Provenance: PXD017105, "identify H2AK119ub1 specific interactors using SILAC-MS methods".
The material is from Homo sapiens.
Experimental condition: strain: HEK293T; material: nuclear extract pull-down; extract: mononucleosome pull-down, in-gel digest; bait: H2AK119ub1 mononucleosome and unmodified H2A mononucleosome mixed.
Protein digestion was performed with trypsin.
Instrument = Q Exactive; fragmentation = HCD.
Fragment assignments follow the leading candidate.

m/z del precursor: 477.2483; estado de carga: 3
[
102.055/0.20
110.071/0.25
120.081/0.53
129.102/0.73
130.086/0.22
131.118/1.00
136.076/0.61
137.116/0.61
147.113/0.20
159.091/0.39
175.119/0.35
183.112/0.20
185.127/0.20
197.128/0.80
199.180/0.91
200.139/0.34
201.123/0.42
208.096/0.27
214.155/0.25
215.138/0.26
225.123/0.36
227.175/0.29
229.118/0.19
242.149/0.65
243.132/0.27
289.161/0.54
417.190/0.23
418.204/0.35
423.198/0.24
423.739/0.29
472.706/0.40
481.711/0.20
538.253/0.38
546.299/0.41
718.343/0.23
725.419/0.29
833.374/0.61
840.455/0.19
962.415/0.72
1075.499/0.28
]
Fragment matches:
ion	m/z
y1 +R	175.119
y2 +N	289.161
y3 +E	418.204
y4 +K	546.299
y5 +D[+57.0215]	718.343
y6 +D	833.374
y6++	417.190
y7 +E	962.415
y7++	481.711
y8 +L	1075.499
y8++	538.253
b2 +LQ	242.149
y7-H2O++	472.706
b2-NH3	225.123
a2	214.155
immonium E	102.055
Best hit: LQLLEDD[+57.0215]KENR 85%; something unlisted 15%
Modified residues: carbamidomethylation on D7; Molecular formula: C59H100N18O23; Theoretical neutral mass: 1428.7209 Da; Explained intensity: 39%; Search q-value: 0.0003; Protein: Poly [ADP-ribose] polymerase 1 (PARP1, P09874); Organism: Homo sapiens; Order not fixed by the main ion series: L1-Q2